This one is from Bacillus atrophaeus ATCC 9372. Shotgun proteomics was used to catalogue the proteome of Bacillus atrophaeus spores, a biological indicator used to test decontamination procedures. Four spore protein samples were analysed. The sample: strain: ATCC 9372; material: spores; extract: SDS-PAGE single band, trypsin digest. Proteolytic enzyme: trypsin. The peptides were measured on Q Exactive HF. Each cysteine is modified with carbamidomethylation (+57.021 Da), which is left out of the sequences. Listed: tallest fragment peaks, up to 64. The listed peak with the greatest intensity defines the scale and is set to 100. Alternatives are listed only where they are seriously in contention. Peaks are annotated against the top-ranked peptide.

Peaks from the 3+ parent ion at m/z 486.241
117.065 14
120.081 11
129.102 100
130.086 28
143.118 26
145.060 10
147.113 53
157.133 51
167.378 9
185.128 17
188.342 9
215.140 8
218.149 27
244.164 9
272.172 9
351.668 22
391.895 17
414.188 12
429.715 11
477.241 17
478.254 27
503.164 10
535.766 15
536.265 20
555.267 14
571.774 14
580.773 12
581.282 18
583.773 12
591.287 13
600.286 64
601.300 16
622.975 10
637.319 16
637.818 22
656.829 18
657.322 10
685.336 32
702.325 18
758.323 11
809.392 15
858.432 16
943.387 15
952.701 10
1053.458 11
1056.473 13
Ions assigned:
m/z 117.065: a2
m/z 129.102: y1-H2O
m/z 130.086: y1-NH3
m/z 145.060: b2
m/z 147.113: y1
m/z 478.254: y7++
m/z 535.766: y8++
m/z 536.265: y8++ 13C
m/z 591.287: y9-H2O++
m/z 600.286: y9++
m/z 656.829: y10++
m/z 685.336: y11++
Likeliest peptide: SGIEDERYTMKK, very high
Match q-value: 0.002
Protein match: YaaC (BATR1942_18650, A0ABN3ZKA3)
Protein's organism: Bacillus atrophaeus
Precursor neutral mass: 1455.701 Da
Residues the ladder does not order: E6-K11